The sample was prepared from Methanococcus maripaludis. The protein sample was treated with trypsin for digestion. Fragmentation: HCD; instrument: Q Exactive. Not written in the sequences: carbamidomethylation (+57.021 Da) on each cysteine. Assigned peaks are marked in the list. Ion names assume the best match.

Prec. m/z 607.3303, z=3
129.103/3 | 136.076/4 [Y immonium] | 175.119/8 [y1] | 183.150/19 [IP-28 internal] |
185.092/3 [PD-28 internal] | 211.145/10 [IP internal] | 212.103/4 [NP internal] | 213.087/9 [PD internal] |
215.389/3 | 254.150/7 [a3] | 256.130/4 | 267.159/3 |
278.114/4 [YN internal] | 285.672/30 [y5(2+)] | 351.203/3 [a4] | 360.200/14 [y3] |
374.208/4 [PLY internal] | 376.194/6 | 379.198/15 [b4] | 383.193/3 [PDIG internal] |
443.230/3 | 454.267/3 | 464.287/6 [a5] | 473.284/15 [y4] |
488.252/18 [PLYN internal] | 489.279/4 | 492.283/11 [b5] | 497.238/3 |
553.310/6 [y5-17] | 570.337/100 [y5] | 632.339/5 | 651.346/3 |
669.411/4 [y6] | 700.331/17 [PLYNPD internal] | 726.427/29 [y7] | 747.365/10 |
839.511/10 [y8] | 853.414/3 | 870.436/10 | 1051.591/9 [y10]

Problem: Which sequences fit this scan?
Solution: [Gln->pyro-Glu]-QGIPLYNPDIGVPLGQR
Match confidence: 99%
Runners-up: none close